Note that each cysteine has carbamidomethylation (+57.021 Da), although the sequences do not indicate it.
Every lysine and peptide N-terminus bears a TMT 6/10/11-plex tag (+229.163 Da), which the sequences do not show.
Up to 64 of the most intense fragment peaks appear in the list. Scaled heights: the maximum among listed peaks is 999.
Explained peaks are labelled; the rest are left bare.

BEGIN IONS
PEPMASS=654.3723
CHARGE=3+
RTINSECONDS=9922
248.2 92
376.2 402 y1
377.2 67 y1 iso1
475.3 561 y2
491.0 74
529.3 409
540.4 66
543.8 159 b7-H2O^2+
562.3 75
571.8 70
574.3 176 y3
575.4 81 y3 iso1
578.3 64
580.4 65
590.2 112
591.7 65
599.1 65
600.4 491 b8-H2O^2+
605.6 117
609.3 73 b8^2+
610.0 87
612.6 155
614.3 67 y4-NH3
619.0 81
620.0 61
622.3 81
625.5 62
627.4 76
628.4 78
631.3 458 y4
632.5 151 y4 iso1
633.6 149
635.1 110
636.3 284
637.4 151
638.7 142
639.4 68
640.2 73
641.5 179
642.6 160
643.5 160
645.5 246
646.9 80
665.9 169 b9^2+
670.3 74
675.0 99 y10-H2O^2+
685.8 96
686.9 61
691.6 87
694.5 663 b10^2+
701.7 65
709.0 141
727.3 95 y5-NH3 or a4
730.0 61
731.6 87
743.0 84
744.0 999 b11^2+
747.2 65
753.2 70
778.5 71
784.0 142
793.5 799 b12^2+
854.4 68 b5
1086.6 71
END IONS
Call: MSFCVYSILGVVK
ID confidence: 99%
Mods: only the fixed ones
Elemental formula: C85[13C]8H151N17[15N]2O22S2
Calculated mass: 1960.0932 Da
Error: +1.0 ppm
Share of listed intensity explained: 53%
From protein: Exportin-5 (XPO5, Q9HAV4)
Protein positions: 721-733
Observed mass: 1960.095 Da

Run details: Derived from Homo sapiens. The sample: material: cells; health: high grade serous ovarian cancer; extract: acetyl-lysine peptide enrichment (acetylome); multiplexed conditions: cell line pairs (platinum-sensitive and resistant), carboplatin 8 h, 24 h or vehicle, plus bridge channel. Digest: trypsin. Fragmentation: CID; instrument: Orbitrap Fusion. The fragment scans are low resolution (about ±0.5 m/z).